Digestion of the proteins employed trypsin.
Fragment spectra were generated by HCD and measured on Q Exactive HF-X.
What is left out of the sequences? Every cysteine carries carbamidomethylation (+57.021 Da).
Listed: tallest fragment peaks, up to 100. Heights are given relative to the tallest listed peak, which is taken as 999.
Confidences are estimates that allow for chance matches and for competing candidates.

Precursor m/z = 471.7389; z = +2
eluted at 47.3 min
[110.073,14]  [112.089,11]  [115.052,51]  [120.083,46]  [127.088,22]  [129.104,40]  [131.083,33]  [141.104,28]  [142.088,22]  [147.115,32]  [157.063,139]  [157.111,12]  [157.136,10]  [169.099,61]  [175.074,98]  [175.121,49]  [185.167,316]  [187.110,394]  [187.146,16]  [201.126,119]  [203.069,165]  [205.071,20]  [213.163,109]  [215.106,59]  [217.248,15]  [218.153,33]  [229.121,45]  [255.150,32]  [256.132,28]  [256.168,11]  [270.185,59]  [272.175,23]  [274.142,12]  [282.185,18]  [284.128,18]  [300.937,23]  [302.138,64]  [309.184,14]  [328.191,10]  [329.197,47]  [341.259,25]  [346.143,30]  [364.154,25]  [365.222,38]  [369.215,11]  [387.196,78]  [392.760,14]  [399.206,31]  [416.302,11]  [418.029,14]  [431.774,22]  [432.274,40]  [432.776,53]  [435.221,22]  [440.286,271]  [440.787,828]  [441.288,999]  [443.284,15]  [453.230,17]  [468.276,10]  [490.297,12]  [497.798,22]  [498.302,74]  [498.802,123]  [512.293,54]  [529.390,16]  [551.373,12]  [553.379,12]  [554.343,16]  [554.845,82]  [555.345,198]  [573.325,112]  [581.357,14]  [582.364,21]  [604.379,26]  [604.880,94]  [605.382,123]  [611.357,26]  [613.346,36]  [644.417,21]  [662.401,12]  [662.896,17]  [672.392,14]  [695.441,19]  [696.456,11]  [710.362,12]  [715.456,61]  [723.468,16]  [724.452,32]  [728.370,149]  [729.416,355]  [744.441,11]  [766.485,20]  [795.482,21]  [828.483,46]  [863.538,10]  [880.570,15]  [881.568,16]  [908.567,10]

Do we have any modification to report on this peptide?
Negative.

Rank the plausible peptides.
- DVDTFFAK | 99%

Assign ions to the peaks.
147.115 = y1 +K, 218.153 = y2 +A, 365.222 = y3 +F, 512.293 = y4 +F, 613.346 = y5 +T, 728.370 = y6 +D, 215.106 = b2 +DV, 129.104 = y1-18, 201.126 = y2-17, 710.362 = y6-18, 187.110 = a2, 302.138 = a3, 120.083 = imm. F
Probably mixed in: IVGVMGIPR [z=2] - 175.121 = y1, 213.163 = b2, 270.185 = b3, 272.175 = y2, 573.325 = y5, 672.392 = y6, 729.416 = y7, 828.483 = y8